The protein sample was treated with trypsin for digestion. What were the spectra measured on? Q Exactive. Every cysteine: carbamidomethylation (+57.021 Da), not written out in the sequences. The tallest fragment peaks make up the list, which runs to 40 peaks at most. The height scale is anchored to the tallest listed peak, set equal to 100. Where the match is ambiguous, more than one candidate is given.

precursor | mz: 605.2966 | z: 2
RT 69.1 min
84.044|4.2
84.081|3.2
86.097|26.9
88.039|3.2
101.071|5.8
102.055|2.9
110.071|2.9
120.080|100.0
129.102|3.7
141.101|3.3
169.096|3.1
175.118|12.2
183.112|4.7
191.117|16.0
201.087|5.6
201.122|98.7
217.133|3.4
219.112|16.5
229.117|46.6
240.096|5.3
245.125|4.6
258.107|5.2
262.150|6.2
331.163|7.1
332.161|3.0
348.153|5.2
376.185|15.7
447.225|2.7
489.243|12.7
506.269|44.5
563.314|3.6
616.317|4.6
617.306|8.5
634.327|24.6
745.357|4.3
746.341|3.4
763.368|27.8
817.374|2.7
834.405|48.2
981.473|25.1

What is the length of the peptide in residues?
Number of residues: 10.

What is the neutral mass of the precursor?
In daltons, 1208.579, from (m/z − 1.00728) × 2.

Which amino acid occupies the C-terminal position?
Arginine [R].

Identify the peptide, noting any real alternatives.
1. DLFAEQPFSR - confident

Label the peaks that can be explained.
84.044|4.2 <imm. E-H2O>
84.081|3.2 <?>
86.097|26.9 <imm. L/I>
88.039|3.2 <a1+>
101.071|5.8 <imm. Q>
102.055|2.9 <imm. E>
110.071|2.9 <?>
120.080|100.0 <imm. F>
129.102|3.7 <?>
141.101|3.3 <?>
169.096|3.1 <?>
175.118|12.2 <y1+>
183.112|4.7 <?>
191.117|16.0 <int FA-CO>
201.087|5.6 <int AE>
201.122|98.7 <a2+>
217.133|3.4 <?>
219.112|16.5 <int FA>
229.117|46.6 <b2+>
240.096|5.3 <int EQ-H2O>
245.125|4.6 <y2-NH3+>
258.107|5.2 <int EQ>
262.150|6.2 <y2+>
331.163|7.1 <?>
332.161|3.0 <int PFS>
348.153|5.2 <int FAE>
376.185|15.7 <b3+>
447.225|2.7 <b4+>
489.243|12.7 <y4-NH3+>
506.269|44.5 <y4+>
563.314|3.6 <?>
616.317|4.6 <y5-H2O+>
617.306|8.5 <y5-NH3+>
634.327|24.6 <y5+>
745.357|4.3 <y6-H2O+>
746.341|3.4 <y6-NH3+>
763.368|27.8 <y6+>
817.374|2.7 <y7-NH3+>
834.405|48.2 <y7+>
981.473|25.1 <y8+>

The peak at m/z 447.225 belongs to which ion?
It is b4+ at m/z 447.225: the first 4 residues (DLFA), charge 1+.

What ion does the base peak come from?
Identity of m/z 120.080: imm. F - the immonium ion of phenylalanine.